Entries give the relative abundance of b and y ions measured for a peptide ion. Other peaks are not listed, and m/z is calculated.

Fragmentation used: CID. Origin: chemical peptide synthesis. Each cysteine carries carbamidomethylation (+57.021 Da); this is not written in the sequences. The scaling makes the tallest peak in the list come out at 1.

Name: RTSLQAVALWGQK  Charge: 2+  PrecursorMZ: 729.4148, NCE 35
258.156;0.071 [b2] 275.171;0.036 [y2] 332.193;0.232 [y3] 345.188;0.036 [b3]
351.700;0.054 [y6++] 378.722;0.036 [b7++] 414.240;0.054 [b8++] 436.753;0.036 [y8++]
458.272;0.089 [b4] 470.782;0.036 [b9++] 500.782;0.054 [y9++] 518.272;0.536 [y4]
557.324;0.179 [y10++] 563.822;0.089 [b10++] 586.331;0.268 [b5] 592.333;0.125 [b11++]
600.840;0.054 [y11++] 631.356;0.286 [y5] 651.364;0.054 [y12++] 656.362;0.196 [b12++]
657.368;0.232 [b6] 702.393;1.000 [y6] 756.436;0.411 [b7] 801.462;0.071 [y7]
827.473;0.339 [b8] 872.499;0.089 [y8] 940.557;0.946 [b9] 1000.557;0.071 [y9]
1113.641;0.018 [y10] 1126.637;0.482 [b10] 1183.658;0.179 [b11] 1200.674;0.018 [y11]
1301.721;0.089 [y12] 1311.717;0.268 [b12]

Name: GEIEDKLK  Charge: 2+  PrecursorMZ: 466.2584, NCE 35
147.113;0.040 [y1] 187.071;0.190 [b2] 260.197;0.070 [y2] 300.155;0.090 [b3]
373.226;1.000 [y6++] 388.292;0.300 [y3] 429.198;0.230 [b4] 437.748;0.060 [y7++]
503.319;0.240 [y4] 544.225;0.130 [b5] 632.361;0.580 [y5] 672.320;0.040 [b6]
745.445;0.500 [y6] 785.404;0.130 [b7]

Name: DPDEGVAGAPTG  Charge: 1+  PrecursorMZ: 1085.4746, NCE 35
473.235;0.010 [y6] 613.246;0.030 [b6] 684.284;0.090 [b7] 741.305;0.040 [b8]
758.368;0.010 [y9] 812.342;1.000 [b9] 909.395;0.010 [b10] 1010.443;0.040 [b11]

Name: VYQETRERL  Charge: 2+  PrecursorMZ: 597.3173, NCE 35
263.139;0.160 [b2] 288.203;0.350 [y2] 337.701;0.440 [y5++] 391.198;0.100 [b3]
402.222;0.050 [y6++] 417.246;0.160 [y3] 466.251;0.090 [y7++] 520.240;0.120 [b4]
531.770;1.000 [b8++] 547.783;0.200 [y8++] 573.347;0.040 [y4] 621.288;0.020 [b5]
674.394;0.160 [y5] 777.389;0.150 [b6] 803.437;0.030 [y6] 906.432;0.530 [b7]
931.496;0.080 [y7]

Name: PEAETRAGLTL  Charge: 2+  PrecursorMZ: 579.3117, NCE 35
227.103;0.410 [b2] 233.150;0.220 [y2] 298.140;0.160 [b3] 342.669;0.060 [b6++]
346.234;0.020 [y3] 378.188;0.020 [b7++] 406.698;0.070 [b8++] 427.182;0.170 [b4]
463.241;0.320 [b9++] 466.264;0.020 [y9++] 474.292;0.050 [y5] 513.764;0.610 [b10++]
528.230;0.030 [b5] 530.785;0.020 [y10++] 630.393;0.120 [y6] 684.331;0.180 [b6]
731.441;0.410 [y7] 755.368;0.100 [b7] 812.390;0.080 [b8] 860.484;0.230 [y8]
925.474;0.400 [b9] 931.521;1.000 [y9] 1026.521;0.040 [b10] 1060.563;0.160 [y10]

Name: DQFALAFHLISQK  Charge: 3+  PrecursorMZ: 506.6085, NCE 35
244.093;0.110 [b2] 362.203;0.010 [y3] 363.219;0.020 [y6++] 391.161;0.040 [b3]
436.753;0.020 [y7++] 462.198;0.040 [b4] 465.727;0.020 [b8++] 472.272;0.110 [y8++]
475.287;0.020 [y4] 528.814;0.080 [y9++] 564.332;0.250 [y10++] 588.372;0.010 [y5]
622.327;0.020 [b11++] 637.866;1.000 [y11++] 646.320;0.010 [b6]

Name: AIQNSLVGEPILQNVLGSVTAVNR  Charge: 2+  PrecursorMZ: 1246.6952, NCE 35
388.230;0.050 [y3] 459.267;0.050 [y4] 514.262;0.020 [b5] 560.315;0.150 [y5]
627.346;0.030 [b6] 659.383;0.090 [y6] 685.891;0.010 [y13++] 726.414;0.090 [b7]
742.433;0.030 [y14++] 746.416;0.080 [y7] 783.436;0.030 [b8] 790.960;0.020 [y15++]
803.437;0.370 [y8] 855.481;0.050 [y16++] 883.992;0.030 [y17++] 912.479;0.180 [b9]
916.521;0.260 [y9] 933.526;0.020 [y18++] 990.068;0.070 [y19++] 1009.531;0.030 [b10]
1015.589;0.080 [y10] 1033.584;0.010 [y20++] 1090.605;0.060 [y21++] 1122.615;0.110 [b11]
1129.632;0.230 [y11] 1154.635;0.090 [y22++] 1211.177;0.030 [y23++] 1235.699;0.030 [b12]
1257.691;0.110 [y12] 1363.758;0.070 [b13] 1370.775;0.250 [y13] 1477.801;0.040 [b14]
1483.859;0.030 [y14] 1576.869;0.100 [b15] 1580.912;1.000 [y15] 1689.953;0.120 [b16]
1709.954;0.110 [y16] 1746.975;0.040 [b17] 1766.976;0.600 [y17] 1834.007;0.050 [b18]
1866.044;0.140 [y18] 1933.075;0.060 [b19] 1979.128;0.030 [y19]

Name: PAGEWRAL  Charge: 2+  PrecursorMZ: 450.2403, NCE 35
132.102;0.010 [y1] 169.097;0.240 [b2] 203.139;0.010 [y2] 226.119;0.060 [b3]
349.174;0.090 [b6++] 355.161;0.250 [b4] 359.240;0.070 [y3] 384.693;0.210 [b7++]
401.714;0.020 [y7++] 541.241;0.020 [b5] 545.319;0.450 [y4] 674.362;0.060 [y5]
697.342;0.020 [b6] 731.383;1.000 [y6] 768.379;0.030 [b7] 802.421;0.350 [y7]

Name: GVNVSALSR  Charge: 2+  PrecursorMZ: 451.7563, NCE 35
157.097;0.100 [b2] 175.119;0.050 [y1] 262.151;0.180 [y2] 271.140;0.210 [b3]
370.208;0.530 [b4] 373.711;0.470 [y7++] 375.235;0.330 [y3] 423.246;0.040 [y8++]
446.272;0.630 [y4] 457.241;0.040 [b5] 528.278;0.190 [b6] 533.304;1.000 [y5]
632.373;0.200 [y6] 641.362;0.130 [b7] 728.394;0.040 [b8] 746.416;0.380 [y7]

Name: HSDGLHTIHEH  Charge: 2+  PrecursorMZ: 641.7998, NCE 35
225.098;0.060 [b2] 285.119;0.040 [y2] 340.125;0.170 [b3] 422.178;0.260 [y3]
443.730;0.020 [y7++] 472.241;0.020 [y8++] 499.744;0.110 [b9++] 510.231;0.170 [b5]
529.754;0.090 [y9++] 535.262;0.090 [y4] 564.265;0.500 [b10++] 573.270;1.000 [y10++]
636.310;0.070 [y5] 748.337;0.090 [b7] 773.369;0.190 [y6] 861.421;0.230 [b8]
886.453;0.020 [y7] 943.474;0.230 [y8] 998.480;0.240 [b9] 1058.501;0.250 [y9]
1127.523;0.490 [b10] 1145.533;0.060 [y10]

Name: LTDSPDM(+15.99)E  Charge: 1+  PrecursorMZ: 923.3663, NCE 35
295.096;0.040 [y2] 410.123;0.030 [y3] 417.198;0.040 [b4] 507.176;1.000 [y4]
594.208;0.360 [y5] 629.278;0.190 [b6] 709.234;0.180 [y6] 776.313;0.280 [b7]
810.282;0.060 [y7]

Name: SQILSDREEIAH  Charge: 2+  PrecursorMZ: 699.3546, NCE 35
227.114;0.100 [y2] 329.182;0.030 [b3] 340.198;0.050 [y3] 442.266;0.020 [b4]
469.241;0.020 [y4] 529.759;0.040 [b9++] 535.267;0.020 [y9++] 586.301;0.030 [b10++]
591.809;0.030 [y10++] 598.283;0.030 [y5] 621.820;0.020 [b11++] 644.325;0.060 [b6]
754.384;0.200 [y6] 800.426;0.020 [b7] 869.411;0.040 [y7] 929.469;0.070 [b8]
956.443;0.140 [y8] 1058.511;0.210 [b9] 1069.527;0.080 [y9] 1171.595;0.350 [b10]
1242.632;1.000 [b11]